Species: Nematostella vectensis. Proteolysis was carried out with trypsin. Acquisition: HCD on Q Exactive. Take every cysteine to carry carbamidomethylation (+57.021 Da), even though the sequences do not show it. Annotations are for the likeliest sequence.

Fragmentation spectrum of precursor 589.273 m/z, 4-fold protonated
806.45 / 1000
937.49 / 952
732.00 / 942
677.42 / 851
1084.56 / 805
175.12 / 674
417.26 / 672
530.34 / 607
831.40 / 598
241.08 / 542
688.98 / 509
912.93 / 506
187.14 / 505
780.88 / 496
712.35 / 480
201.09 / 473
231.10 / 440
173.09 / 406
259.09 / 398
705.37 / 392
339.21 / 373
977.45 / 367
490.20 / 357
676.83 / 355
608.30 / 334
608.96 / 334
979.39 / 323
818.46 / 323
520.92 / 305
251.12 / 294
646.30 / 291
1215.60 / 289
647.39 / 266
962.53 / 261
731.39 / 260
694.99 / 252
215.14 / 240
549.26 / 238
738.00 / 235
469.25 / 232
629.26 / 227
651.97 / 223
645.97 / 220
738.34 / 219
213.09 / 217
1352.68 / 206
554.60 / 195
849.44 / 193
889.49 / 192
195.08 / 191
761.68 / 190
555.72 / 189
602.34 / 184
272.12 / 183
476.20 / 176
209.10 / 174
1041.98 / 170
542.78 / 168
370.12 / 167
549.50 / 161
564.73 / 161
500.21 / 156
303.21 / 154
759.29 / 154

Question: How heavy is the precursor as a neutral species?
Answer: A neutral mass of 2353.063 Da follows from (m/z − 1.00728) × 4.

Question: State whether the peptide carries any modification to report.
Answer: Negative.

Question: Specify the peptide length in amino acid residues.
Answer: Length: 19 residues.

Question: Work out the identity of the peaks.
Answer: internal AE-CO (173.09); y(1) (175.12); internal AE (201.09); internal HA (209.10); internal EE-CO (231.10); internal EE-H2O (241.08); internal EE (259.09); b(3) (272.12); y(2) (303.21); y(5)++ (339.21); y(3) (417.26); y(7)++ (469.25); y(12)+++ (520.92); y(4) (530.34); y(8)++ (542.78); y(13)+++ (554.60); y(9)++ (608.30); y(14)+++ (608.96); y(15)+++ (651.97); y(10)++ (676.83); y(16)+++ (694.99); y(11)++ (712.35); y(17)+++ (738.00); y(18)+++ (761.68); y(12)++ (780.88); y(6) (806.45); y(13)++ (831.40); y(14)++ (912.93); y(7) (937.49); y(15)++ (977.45); y(16)++ (1041.98); y(8) (1084.56); y(9) (1215.60)

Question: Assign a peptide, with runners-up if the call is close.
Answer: AAEEEYTHAHMFMEFLNKR
Match confidence: very strong, 99%
Close rivals: none

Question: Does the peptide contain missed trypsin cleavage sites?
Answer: The chain stayed uncut after K18, which makes 1.

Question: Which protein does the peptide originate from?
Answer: Ferritin (NEMVEDRAFT_v1g208427, A7S8I5), residues 131 to 149.

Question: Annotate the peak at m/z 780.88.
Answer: m/z: 780.88 | Ion: y(12)++ | Description: the last 12 residues (HAHMFMEFLNKR), charge 2+

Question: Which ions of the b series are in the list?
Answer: b3.